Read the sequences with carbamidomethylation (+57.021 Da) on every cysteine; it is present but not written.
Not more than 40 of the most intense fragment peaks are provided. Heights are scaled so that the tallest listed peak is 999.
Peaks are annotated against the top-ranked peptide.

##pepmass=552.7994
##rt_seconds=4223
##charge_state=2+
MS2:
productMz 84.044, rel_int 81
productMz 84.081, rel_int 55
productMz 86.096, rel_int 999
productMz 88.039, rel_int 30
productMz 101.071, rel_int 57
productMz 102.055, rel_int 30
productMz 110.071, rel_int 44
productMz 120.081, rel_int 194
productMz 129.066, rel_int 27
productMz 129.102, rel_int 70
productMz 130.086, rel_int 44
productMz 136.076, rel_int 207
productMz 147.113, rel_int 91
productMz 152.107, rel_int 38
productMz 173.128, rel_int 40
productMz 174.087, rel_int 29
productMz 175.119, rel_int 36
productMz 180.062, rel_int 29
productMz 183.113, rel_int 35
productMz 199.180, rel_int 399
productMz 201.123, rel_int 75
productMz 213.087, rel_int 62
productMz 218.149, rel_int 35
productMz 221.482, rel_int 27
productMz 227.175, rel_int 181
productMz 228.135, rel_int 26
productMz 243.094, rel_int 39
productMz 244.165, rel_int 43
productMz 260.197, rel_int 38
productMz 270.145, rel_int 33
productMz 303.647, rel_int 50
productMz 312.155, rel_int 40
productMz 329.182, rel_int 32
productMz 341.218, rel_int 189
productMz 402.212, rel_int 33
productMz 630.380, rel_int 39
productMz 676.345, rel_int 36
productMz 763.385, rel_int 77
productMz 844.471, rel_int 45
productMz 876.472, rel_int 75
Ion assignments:
  147.113 y1
  260.197 y2
  630.380 y5
  844.471 y7
  129.102 y1-H2O
  130.086 y1-NH3
  312.155 PDV internal
  341.218 VIQ internal
  84.044 E-H2O immonium
  84.081 K-NH3 immonium
  86.096 L/I immonium
  88.039 D immonium
  101.071 Q immonium
  102.055 E immonium
  136.076 Y immonium
Leading candidate: YPDVIQELK (very high)
Formula: C51H81N11O16
Intensity explained: 54%
Cleavages seen: 4 of 8
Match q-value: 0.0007
Species: Homo sapiens
Measured neutral mass: 1103.584 Da
Residues whose order the peaks leave open: Y1-P2, D3-V4, I5-E7

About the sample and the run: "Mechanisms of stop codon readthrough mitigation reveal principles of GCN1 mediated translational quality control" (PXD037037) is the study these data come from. Species in the dataset: Caenorhabditis elegans and Homo sapiens. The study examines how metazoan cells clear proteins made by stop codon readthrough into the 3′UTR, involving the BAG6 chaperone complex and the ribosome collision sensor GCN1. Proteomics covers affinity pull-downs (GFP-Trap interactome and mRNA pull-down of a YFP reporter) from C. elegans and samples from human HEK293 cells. Proteins were subjected to digestion with trypsin. Fragmentation was carried out by HCD, with Q Exactive HF as the instrument.